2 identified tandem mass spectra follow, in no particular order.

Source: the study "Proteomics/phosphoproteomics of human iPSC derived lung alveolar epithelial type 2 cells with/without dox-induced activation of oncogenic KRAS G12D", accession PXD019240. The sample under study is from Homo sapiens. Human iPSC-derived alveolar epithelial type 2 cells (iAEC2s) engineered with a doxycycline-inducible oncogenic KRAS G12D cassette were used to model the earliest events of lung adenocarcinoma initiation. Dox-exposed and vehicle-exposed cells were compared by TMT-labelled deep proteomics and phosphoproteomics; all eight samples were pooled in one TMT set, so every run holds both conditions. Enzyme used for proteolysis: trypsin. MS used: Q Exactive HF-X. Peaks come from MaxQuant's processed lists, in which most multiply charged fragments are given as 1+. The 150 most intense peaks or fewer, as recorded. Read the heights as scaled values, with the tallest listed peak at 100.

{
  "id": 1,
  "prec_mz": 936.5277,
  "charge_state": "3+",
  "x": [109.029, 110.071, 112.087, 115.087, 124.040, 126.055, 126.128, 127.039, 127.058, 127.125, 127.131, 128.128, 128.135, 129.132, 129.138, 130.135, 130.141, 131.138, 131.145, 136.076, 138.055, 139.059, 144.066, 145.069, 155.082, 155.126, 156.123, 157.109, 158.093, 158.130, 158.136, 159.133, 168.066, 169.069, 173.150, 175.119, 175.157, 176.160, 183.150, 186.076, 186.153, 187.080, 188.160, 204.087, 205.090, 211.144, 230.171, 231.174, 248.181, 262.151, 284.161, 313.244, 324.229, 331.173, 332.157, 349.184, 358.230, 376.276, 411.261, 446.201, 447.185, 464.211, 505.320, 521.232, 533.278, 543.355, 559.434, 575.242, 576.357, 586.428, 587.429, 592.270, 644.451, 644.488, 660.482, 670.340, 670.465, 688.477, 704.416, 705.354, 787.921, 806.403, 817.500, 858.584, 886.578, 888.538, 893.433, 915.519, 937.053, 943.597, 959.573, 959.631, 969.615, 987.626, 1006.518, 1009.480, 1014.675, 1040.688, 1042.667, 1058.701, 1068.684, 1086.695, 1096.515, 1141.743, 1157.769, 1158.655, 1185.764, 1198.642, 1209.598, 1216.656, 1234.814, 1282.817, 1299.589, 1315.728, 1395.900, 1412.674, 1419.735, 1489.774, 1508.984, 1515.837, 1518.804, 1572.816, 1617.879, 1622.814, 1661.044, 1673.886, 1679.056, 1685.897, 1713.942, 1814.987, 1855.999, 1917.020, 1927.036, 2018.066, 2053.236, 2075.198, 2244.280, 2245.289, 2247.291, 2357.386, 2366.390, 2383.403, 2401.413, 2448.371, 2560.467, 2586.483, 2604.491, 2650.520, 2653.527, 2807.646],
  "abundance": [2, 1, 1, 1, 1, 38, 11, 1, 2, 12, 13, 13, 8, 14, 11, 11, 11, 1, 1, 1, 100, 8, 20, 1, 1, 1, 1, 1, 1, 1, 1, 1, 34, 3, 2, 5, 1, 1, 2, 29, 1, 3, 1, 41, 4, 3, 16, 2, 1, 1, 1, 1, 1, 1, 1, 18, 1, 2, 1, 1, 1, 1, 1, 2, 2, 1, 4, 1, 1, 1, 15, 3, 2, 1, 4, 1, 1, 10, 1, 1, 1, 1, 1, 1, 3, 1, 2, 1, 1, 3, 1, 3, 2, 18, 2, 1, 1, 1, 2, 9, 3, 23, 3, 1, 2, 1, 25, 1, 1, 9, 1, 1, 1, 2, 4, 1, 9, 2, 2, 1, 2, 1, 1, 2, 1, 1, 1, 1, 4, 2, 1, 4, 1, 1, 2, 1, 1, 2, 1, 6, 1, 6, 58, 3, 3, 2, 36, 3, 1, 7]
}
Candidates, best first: {"[TMT6plex]-K[TMT6plex]TPTTVVPLISTIAGDSSR with O-linked sugar of composition HexNAc2 (+406.159 Da); the site is not settled": "90%"}
Marked peaks: 175.119 [y1]; 349.184 [y3]; 521.232 [y5]; 592.270 [y6]; 705.354 [y7]; 893.433 [y9]; 1006.518 [y10]; 1216.656 [y12]; 1315.728 [y13]; 1713.942 [y17]; 1814.987 [y18]; 587.429 [b1]; 688.477 [b2]; 886.578 [b4]; 987.626 [b5]; 1086.695 [b6]; 1185.764 [b7]; 1395.900 [b9]; 1508.984 [b10]; 969.615 [b15 2+]; 2053.236 [b16]; 157.109 [y1-H2O]; 331.173 [y3-H2O]; 446.201 [y4-H2O]; 1068.684 [b6-H2O]; 1679.056 [b12-H2O]; 559.434 [a1]; 660.482 [a2]; 858.584 [a4]; 959.631 [a5]; 1058.701 [a6]; 1157.769 [a7]; 138.055 [ox HexNAc fragment]; 144.066 [ox HexNAc fragment]; 168.066 [ox HexNAc-2H2O]; 186.076 [ox HexNAc-H2O]; 204.087 [ox HexNAc]; 2401.413 [Y0]; 2604.491 [Y1]; 183.150 [PL-CO internal]; 211.144 [PL internal]; 324.229 [PLI internal]; 411.261 [PLIS internal]; 112.087 [imm(R-NH3)]; 230.171 [whole tag]; 126.128 [tag reporter]; 127.125 [tag reporter]; 127.131 [tag reporter]; 128.128 [tag reporter]; 128.135 [tag reporter]; 129.132 [tag reporter]; 129.138 [tag reporter]; 130.135 [tag reporter]; 130.141 [tag reporter]; 131.138 [tag reporter]; 131.145 [tag reporter]; 139.059 [ox HexNAc fragment M+1]; 145.069 [ox HexNAc fragment M+1]; 169.069 [ox HexNAc-2H2O M+1]; 187.080 [ox HexNAc-H2O M+1]; 205.090 [ox HexNAc M+1]; 231.174 [whole tag M+1]

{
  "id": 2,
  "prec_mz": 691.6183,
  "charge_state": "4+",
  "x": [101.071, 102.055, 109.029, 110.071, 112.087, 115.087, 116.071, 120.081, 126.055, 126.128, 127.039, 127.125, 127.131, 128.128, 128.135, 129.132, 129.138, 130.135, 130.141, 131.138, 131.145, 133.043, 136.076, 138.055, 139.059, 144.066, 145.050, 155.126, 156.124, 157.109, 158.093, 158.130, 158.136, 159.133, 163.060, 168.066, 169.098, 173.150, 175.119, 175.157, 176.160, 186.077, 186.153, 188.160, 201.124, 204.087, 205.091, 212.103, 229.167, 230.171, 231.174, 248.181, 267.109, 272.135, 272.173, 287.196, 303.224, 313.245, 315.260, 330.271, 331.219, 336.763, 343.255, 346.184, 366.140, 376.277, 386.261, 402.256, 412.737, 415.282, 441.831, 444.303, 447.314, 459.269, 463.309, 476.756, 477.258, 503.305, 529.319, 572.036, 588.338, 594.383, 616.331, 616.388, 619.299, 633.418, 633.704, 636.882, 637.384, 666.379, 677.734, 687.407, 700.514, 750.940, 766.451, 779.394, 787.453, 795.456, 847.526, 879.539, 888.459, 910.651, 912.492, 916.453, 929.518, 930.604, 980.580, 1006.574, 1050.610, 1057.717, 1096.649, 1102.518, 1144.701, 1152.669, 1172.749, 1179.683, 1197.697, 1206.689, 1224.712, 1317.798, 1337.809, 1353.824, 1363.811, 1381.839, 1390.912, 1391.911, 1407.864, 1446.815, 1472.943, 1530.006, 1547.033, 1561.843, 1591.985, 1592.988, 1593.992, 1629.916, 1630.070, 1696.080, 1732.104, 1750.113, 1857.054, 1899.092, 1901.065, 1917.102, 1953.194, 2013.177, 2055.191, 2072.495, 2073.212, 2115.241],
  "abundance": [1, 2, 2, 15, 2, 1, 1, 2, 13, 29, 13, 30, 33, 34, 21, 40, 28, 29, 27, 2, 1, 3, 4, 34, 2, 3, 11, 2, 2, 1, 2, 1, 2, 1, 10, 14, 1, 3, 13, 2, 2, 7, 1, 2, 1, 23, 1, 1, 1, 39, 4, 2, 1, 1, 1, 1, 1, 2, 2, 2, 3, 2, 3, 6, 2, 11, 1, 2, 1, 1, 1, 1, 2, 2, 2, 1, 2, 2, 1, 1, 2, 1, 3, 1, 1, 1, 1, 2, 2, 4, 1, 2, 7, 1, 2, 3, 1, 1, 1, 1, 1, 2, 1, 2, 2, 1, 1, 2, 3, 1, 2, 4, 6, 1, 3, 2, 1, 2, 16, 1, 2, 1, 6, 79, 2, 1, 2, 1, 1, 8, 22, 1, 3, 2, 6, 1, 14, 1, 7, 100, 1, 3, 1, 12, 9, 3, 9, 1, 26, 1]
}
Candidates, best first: {"[TMT6plex]-LK[TMT6plex]PLFN[Glycan:HexNAc2Hex5]K[TMT6plex]": "90%"}
Marked peaks: 376.277 [y1]; 637.384 [y3]; 847.526 [y5]; 343.255 [b1]; 700.514 [b2]; 910.651 [b4]; 1057.717 [b5]; 447.314 [b4-NH3 2+]; 315.260 [a1]; 138.055 [ox HexNAc fragment]; 144.066 [ox HexNAc fragment]; 168.066 [ox HexNAc-2H2O]; 186.077 [ox HexNAc-H2O]; 204.087 [ox HexNAc]; 366.140 [ox HexHexNAc]; 1547.033 [Y0]; 1750.113 [Y1]; 1953.194 [Y2]; 2115.241 [Y3]; 120.081 [imm(F)]; 230.171 [whole tag]; 126.128 [tag reporter]; 127.125 [tag reporter]; 127.131 [tag reporter]; 128.128 [tag reporter]; 128.135 [tag reporter]; 129.132 [tag reporter]; 129.138 [tag reporter]; 130.135 [tag reporter]; 130.141 [tag reporter]; 131.138 [tag reporter]; 131.145 [tag reporter]; 139.059 [ox HexNAc fragment M+1]; 205.091 [ox HexNAc M+1]; 231.174 [whole tag M+1]